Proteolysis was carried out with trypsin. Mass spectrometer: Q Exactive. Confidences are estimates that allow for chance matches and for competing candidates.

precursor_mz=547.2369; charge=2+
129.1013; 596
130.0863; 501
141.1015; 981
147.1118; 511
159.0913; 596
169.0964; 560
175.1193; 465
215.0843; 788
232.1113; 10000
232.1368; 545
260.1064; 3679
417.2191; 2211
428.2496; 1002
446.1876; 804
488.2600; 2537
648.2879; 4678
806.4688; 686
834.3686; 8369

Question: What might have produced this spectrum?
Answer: C(+57.02)VWC(+57.02)AGQGR
Match probability: 99%
Lower-ranked matches: n/a

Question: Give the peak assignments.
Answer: 175.1193 -> y1 | 232.1368 -> y2 | 417.2191 -> y4 | 488.2600 -> y5 | 648.2879 -> y6 | 834.3686 -> y7 | 260.1064 -> b2 | 446.1876 -> b3 | 232.1113 -> a2 | 159.0913 -> immonium W

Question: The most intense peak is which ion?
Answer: Peak at m/z 232.1113, assigned a2: the first 2 residues (CV), charge 1+, minus CO.

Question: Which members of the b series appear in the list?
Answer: b2 and b3.

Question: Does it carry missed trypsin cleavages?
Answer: None.